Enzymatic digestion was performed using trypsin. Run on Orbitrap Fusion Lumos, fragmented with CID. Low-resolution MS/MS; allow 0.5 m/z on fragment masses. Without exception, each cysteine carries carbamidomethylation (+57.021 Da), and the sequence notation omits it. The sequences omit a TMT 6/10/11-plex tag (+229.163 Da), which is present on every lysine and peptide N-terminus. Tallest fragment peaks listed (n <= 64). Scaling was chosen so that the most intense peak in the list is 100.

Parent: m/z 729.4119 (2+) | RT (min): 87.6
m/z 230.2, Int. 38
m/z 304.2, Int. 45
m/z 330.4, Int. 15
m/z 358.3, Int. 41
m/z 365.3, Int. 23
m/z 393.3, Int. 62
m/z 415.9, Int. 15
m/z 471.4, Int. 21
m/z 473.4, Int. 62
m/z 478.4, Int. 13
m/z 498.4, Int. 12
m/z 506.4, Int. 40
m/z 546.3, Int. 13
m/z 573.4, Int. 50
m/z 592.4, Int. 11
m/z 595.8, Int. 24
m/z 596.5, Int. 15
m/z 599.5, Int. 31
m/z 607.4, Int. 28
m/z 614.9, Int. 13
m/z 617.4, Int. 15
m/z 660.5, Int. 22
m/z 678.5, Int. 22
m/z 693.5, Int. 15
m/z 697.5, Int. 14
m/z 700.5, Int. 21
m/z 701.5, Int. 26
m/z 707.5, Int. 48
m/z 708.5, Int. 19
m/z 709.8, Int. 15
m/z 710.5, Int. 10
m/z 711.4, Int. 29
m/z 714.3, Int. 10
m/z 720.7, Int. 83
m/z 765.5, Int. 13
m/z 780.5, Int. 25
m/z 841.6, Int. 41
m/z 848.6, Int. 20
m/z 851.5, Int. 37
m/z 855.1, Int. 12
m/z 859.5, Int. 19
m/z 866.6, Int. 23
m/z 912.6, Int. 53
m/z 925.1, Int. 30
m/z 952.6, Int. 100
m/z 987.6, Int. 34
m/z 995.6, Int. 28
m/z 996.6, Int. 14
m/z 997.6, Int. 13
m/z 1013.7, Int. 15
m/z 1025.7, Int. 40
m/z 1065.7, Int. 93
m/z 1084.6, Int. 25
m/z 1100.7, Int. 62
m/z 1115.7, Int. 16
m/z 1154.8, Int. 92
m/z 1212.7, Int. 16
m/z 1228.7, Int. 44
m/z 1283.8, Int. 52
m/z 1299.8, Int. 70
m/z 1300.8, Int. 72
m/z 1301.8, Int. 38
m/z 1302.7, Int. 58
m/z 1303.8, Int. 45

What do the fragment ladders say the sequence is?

Precursor m/z 729.4119, charge 2+, neutral mass 1456.809 Da.

y series from the C-terminal end, starting value H2O + H+ (19.018):
y2 304.2: +285.2 = a gap (could be E + R, or V + W, in either order)
y4 546.3: +242.1 = a gap (could be E + L/I, or N + Q, in either order)
y5 617.4: +71.1 = A
y7 859.5: +242.1 = a gap (could be E + L/I, or N + Q, in either order)
y8 987.6: +128.1 = Q
y9 1100.7: +113.1 = L/I
Taking the last y ion from MH+ leaves 357.1 = Q with the terminal +229.16

The b series is read from the N-terminus and starts from a proton (1.007):
b1 358.3: +357.3 = Q with the terminal +229.16
b2 471.4: +113.1 = L/I
b3 599.5: +128.1 = Q
b5 841.6: +242.1 = a gap (could be E + L/I, or N + Q, in either order)
b6 912.6: +71.0 = A
b7 1025.7: +113.1 = L/I
b8 1154.8: +129.1 = E
b9 1283.8: +129.0 = E
Remaining mass between the last b ion and MH+ - H2O: 156.0 = R

That gives QLQ[242.1]ALEER; these steps do not settle the rest. L is written for L/I.

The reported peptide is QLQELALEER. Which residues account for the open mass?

EL accounts for the 242.1 gap (calc. 242.127).
Total: 1456.809 Da calculated, 1456.809 Da from the precursor.

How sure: confident, 99%
Peak annotations: 304.2 (y2) | 546.3 (y4) | 617.4 (y5) | 859.5 (y7) | 987.6 (y8) | 1100.7 (y9) | 358.3 (b1) | 471.4 (b2) | 599.5 (b3) | 841.6 (b5) | 912.6 (b6) | 1025.7 (b7) | 1154.8 (b8) | 1283.8 (b9) | 710.5 (b4-H2O) | 711.4 (b4-NH3) | 330.4 (a1) | 700.5 (a4) | 720.7 (precursor-H2O 2+)